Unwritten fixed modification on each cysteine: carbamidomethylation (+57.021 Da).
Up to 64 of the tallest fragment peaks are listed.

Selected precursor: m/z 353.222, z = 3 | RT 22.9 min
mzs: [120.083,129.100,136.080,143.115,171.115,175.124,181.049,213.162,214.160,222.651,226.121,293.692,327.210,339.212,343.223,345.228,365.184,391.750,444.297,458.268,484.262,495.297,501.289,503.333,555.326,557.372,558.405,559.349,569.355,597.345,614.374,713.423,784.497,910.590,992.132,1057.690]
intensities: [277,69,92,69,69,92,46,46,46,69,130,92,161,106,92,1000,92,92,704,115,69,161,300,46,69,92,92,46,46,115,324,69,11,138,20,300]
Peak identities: 345.228 (y3); 444.297 (y4); 614.374 (b5); 501.289 (b4); 120.083 (immonium F); 910.590 (y8); 226.121 (int(PQ)); 597.345 (b5-NH3); 557.372 (y5); 343.223 (y6^2); 391.750 (y7^2); 171.115 (int(VA)); 222.651 (y4^2); 484.262 (b4-NH3); 713.423 (b6); 213.162 (int(LV))
Sequence: FKPQLVAVR (0.99)
Mods: none
Elemental formula: C50H84N14O11
Calculated mass: 1056.6444 Da
Intensity explained: 67%
Bonds covered: 6 of 8
Protein match: 1-deoxy-D-xylulose-5-phosphate reductoisomerase (LOC101494630, A0A1S3ECP8)
Residues the ladder does not order: A7-R9

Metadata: Material from Cicer arietinum was analysed. The digestion used trypsin. MS used: TripleTOF 6600.